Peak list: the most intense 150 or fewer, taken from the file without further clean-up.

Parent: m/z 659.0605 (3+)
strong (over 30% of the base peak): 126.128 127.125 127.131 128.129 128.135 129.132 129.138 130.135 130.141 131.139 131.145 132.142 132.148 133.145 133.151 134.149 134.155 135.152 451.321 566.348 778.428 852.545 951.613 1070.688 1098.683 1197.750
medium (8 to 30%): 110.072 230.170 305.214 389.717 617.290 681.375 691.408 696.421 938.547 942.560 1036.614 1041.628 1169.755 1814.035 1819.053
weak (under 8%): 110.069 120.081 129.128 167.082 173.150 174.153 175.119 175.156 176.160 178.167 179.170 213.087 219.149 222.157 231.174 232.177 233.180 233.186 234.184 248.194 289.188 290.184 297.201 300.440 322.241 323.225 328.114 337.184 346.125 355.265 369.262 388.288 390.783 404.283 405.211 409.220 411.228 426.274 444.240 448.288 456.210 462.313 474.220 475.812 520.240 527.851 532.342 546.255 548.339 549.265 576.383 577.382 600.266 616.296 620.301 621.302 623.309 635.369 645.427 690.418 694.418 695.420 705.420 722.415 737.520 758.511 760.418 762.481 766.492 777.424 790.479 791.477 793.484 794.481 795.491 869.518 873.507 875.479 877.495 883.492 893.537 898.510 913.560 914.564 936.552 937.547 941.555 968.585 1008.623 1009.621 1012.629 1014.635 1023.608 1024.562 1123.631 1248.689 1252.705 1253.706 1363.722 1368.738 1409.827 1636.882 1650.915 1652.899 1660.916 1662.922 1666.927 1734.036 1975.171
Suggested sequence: [TMTpro]-K[TMTpro]DVFVPDDK[TMTpro]
Confidence: secure
Also possible: none close
Calculated monoisotopic mass: 1974.1608 Da | Precursor mass error: -0.6 ppm | Share of listed intensity explained: 83% | Bonds covered: 8 of 8 | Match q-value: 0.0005 | From protein: Myosin-7 (MYH7, P12883) | Residues: 35-43
Matched peaks: 120.08 = immonium F | 126.13 = reporter | 127.13 = reporter | 127.13 = reporter | 128.13 = reporter | 128.14 = reporter | 129.13 = reporter | 129.13 = reporter | 129.14 = reporter | 130.14 = reporter | 130.14 = reporter | 131.14 = reporter | 131.15 = reporter | 132.14 = reporter | 132.15 = reporter | 133.15 = reporter | 133.15 = reporter | 134.15 = reporter | 134.16 = reporter | 135.15 = reporter | 213.09 = int. PD | 305.21 = tag ion | 328.11 = int. PDD | 369.26 = b1^2 | 389.72 = y4^2 | 451.32 = y1 | 548.34 = y2-H2O | 566.35 = y2 | 681.38 = y3 | 705.42 = b7^2 | 737.52 = b1 | 760.42 = y4-H2O | 778.43 = y4 | 852.55 = b2 | 877.50 = y5 | 951.61 = b3 | 1024.56 = y6 | 1070.69 = a4 | 1098.68 = b4 | 1123.63 = y7 | 1169.76 = a5 | 1197.75 = b5 | 1409.83 = b7 | 1975.17 = prec

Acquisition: Species of origin: Homo sapiens. Digested with trypsin. The data come from Q Exactive HF-X. Note that fragments of known charge are reported as if singly charged.